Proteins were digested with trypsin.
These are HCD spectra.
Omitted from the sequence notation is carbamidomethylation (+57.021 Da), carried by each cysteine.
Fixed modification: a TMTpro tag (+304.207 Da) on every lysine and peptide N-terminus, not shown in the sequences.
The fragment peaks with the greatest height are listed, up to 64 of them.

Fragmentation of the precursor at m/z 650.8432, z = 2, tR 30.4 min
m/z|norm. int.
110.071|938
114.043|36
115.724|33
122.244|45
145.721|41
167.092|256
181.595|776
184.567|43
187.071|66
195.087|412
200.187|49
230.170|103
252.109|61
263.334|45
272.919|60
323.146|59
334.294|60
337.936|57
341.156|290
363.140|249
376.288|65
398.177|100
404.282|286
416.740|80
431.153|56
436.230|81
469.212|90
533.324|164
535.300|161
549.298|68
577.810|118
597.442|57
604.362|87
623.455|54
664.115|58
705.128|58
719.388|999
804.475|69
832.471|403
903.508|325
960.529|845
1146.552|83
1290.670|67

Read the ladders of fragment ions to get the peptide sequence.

From precursor m/z 650.8432 and charge 2+, the neutral mass comes to 1299.672 Da.

From the C-terminus, the y series, with water plus one proton (19.018) as its origin:
y(n) 341.156: +322.138 = residues not identified by this step
y(n) 398.177: +57.021 = G
y(n) 469.212: +71.035 = A
Taking the last y ion from MH+ leaves 831.47 = residues not identified by this step

The b ladder begins at 1.007 (a proton) and is read from the N-terminus:
b1 404.282: +403.275 = V with the terminal +304.21
b2 533.324: +129.042 = E
b3 604.362: +71.038 = A
b4 719.388: +115.026 = D
b5 832.471: +113.083 = L/I
b6 903.508: +71.037 = A
b7 960.529: +57.021 = G
The whole peptide (MH+ - H2O) lies 322.14 above the last b ion, matching residues not identified by this step

From these steps alone: VEADLAG(322.138 Da). Leu and Ile weigh the same, so both are written L.

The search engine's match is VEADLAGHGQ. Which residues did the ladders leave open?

322.138: HGQ, 322.139 by calculation
Calculated mass 1299.674 Da; observed 1299.672 Da.

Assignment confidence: 95%
Labelled peaks:
| m/z | ion |
|---|---|
| 110.071 | H immonium |
| 167.092 | int GH-CO |
| 187.071 | y2-NH3 |
| 195.087 | int GH |
| 252.109 | int GHG |
| 323.146 | y3-H2O |
| 341.156 | y3 |
| 376.288 | a1 |
| 398.177 | y4 |
| 404.282 | b1 |
| 469.212 | y5 |
| 533.324 | b2 |
| 549.298 | b8++ |
| 577.810 | b9++ |
| 604.362 | b3 |
| 719.388 | b4 |
| 804.475 | a5 |
| 832.471 | b5 |
| 903.508 | b6 |
| 960.529 | b7 |